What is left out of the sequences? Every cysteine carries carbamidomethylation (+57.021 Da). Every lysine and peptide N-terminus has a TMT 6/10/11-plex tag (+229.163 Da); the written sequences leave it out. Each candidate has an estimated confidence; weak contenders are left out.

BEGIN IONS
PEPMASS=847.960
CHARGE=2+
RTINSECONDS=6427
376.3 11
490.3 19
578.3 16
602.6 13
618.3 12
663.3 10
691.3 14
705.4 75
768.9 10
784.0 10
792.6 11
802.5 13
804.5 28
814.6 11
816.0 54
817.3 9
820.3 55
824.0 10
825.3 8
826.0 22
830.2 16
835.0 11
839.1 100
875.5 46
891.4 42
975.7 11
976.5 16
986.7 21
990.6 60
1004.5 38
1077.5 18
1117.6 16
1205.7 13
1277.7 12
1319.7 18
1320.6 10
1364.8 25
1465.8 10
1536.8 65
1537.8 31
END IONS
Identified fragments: 376.3 -> y1, 490.3 -> y2, 578.3 -> b3, 618.3 -> y3, 663.3 -> a4, 691.3 -> b4, 705.4 -> y4, 802.5 -> b5-H2O, 804.5 -> y5, 820.3 -> b5, 839.1 -> parent-H2O 2+, 875.5 -> y6, 891.4 -> b6, 990.6 -> b7, 1004.5 -> y7, 1077.5 -> b8, 1117.6 -> y8, 1205.7 -> b9, 1277.7 -> y9, 1319.7 -> b10, 1320.6 -> b10 M+1, 1364.8 -> y10
Candidates, best first:
1) TSCIEAVSQNK, firm
Modified residues: only the fixed ones
Chemical formula: C65[13C]8H125N17[15N]2O24S
Calculated monoisotopic mass: 1693.9075 Da
Matched intensity: 66%
Backbone bonds with an ion: 10 of 10
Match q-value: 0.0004
Observed mass: 1693.905 Da

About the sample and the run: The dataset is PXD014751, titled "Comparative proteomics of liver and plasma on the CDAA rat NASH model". The sample originates from Rattus norvegicus. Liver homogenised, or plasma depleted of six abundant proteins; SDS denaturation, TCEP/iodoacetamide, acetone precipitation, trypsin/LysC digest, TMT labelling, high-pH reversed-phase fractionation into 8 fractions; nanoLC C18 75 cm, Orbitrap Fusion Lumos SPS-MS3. Experimental condition: strain: Han Wistar (RjHan:WI); time: 12 weeks on diet; diet: CDAA and CSAA animals mixed in one TMT plex. Protease for the digest: trypsin. Spectra were recorded on Orbitrap Fusion Lumos using CID fragmentation. The fragment scans are low resolution (about ±0.5 m/z).